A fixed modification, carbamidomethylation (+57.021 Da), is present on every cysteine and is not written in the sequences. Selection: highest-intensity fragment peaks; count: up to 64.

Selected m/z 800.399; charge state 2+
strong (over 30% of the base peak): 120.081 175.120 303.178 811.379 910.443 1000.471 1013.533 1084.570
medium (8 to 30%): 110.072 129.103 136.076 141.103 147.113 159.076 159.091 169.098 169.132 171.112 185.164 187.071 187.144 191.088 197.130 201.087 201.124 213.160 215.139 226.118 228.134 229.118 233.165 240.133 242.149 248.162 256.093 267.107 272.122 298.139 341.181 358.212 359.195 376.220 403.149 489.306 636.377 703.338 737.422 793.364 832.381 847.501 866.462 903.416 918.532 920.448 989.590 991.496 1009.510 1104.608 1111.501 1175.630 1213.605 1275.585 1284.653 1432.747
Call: LN[Deamidated]SAEAFETFLQTK
Probability correct: 98%
Mods: deamidation on N2
Calculated monoisotopic mass: 1598.7828 Da
Share of listed intensity explained: 35%
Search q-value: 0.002
Organism: Streptomyces rimosus
Ions assigned: {"imm(F)": 120.081, "y8": 1013.533, "y9": 1084.570, "y6": 737.422, "y7": 866.462, "y10": 1213.605, "b2": 229.118, "y3-NH3": 359.195, "y1-H2O": 129.103, "y5": 636.377, "y2": 248.162, "y4": 489.306, "int N[Deamidated]SAE": 403.149, "b3-H2O": 298.139, "y3": 376.220, "a2": 201.124, "y11": 1284.653, "y1": 147.113, "y3-H2O": 358.212, "b10": 1111.501}

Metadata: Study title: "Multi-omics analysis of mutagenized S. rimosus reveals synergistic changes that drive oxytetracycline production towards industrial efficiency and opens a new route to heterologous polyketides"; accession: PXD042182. Sample source (organism): Streptomyces rimosus subsp. rimosus. Sample conditions: material: cells. Cleaved with trypsin. The instrument was Q Exactive HF. Fragments with a clear isotope pattern were recalculated as singly charged ions.